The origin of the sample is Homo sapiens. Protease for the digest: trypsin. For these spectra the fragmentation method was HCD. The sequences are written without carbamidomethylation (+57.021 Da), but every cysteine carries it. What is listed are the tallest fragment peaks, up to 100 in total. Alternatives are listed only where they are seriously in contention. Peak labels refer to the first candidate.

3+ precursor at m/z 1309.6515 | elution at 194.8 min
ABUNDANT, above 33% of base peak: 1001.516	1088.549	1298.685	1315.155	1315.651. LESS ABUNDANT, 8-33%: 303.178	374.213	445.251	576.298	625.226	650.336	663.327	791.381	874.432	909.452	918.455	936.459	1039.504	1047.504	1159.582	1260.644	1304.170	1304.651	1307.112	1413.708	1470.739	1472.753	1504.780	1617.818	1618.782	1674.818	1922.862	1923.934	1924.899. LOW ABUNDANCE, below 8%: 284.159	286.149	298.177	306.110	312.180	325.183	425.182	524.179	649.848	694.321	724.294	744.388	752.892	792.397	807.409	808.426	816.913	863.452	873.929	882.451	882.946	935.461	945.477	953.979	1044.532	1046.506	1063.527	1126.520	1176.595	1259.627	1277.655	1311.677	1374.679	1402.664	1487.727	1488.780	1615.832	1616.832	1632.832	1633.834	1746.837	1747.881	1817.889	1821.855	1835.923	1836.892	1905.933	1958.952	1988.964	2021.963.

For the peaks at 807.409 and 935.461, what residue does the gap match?
The two peaks differ by 128.052; this matches glutamine (Q), residue mass 128.059.

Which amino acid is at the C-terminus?
Arginine [R].

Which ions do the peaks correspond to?
286.15: y2-NH3, 298.18: internal PLS, 303.18: y2, 306.11: internal TM[Oxidation]G, 325.18: b3-H2O, 374.21: y3, 445.25: y4, 576.30: y5, 649.85: y12++, 663.33: y6, 744.39: b13-NH3++, 752.89: b13++, 791.38: y7, 807.41: b7, 808.43: b14-NH3++, 816.91: b14++, 873.93: b15-NH3++, 874.43: b15-NH3++ isotope, 882.45: b15++, 882.95: b15++ isotope, 909.45: b16-NH3++, 918.46: b8-NH3, 935.46: b8, 1001.52: y9, 1044.53: b19-H2O++, 1046.51: b9-NH3, 1063.53: b9, 1088.55: y10, 1159.58: b10-NH3, 1176.60: b10, 1259.63: b11-H2O, 1260.64: b11-NH3, 1277.66: b11, 1298.69: y12, 1374.68: b12-NH3, 1413.71: y13, 1470.74: y14, 1487.73: y28-H2O++, 1504.78: b13, 1615.83: b14-NH3, 1616.83: b14-NH3 isotope, 1617.82: y15, 1632.83: b14, 1633.83: b14 isotope, 1674.82: y16, 1746.84: b15-NH3, 1817.89: b16-NH3, 1821.86: y17, 1905.93: b17, 2021.96: y19

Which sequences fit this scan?
- QTIAHQQQQLTNLQMAAVTM[Oxidation]GFGDPLSPLQSMAAQR	99%

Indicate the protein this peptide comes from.
Poly(U)-binding-splicing factor PUF60 (PUF60, Q9UHX1), residues 86 to 121.

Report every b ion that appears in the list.
b7, b8, b9, b10, b11, b13, b14, b15 and b17.

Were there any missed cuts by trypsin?
None present.

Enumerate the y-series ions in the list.
y2, y3, y4, y5, y6, y7, y9, y10, y12, y13, y14, y15, y16, y17 and y19.